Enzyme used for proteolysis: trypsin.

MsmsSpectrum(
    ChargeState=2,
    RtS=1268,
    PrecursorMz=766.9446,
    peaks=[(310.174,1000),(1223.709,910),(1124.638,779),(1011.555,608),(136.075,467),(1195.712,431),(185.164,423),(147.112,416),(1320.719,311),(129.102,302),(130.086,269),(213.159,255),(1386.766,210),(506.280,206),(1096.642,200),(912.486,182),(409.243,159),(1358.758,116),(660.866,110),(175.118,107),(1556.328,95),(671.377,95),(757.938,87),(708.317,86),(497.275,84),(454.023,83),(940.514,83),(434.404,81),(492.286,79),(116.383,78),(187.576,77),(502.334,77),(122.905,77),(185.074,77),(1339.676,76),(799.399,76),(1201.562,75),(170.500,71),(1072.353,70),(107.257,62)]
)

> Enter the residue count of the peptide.
Residue count: 15.

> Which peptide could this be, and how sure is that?
LVTGSGRPTAALVYK
How sure: confident, 99%

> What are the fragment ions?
{"y1-H2O": 129.102, "y1-NH3": 130.086, "imm(Y)": 136.075, "y1": 147.112, "a2": 185.164, "b2": 213.159, "y2": 310.174, "y3": 409.243, "b6-H2O": 497.275, "b11++": 506.280, "y13++": 660.866, "b7": 671.377, "precursor-H2O++": 757.938, "b10": 940.514, "b11": 1011.555, "a12": 1096.642, "b12": 1124.638, "a13": 1195.712, "b13": 1223.709, "y13": 1320.719, "b14": 1386.766}

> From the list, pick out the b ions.
b2, b7, b10, b11, b12, b13 and b14.

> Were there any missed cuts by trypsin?
None were missed.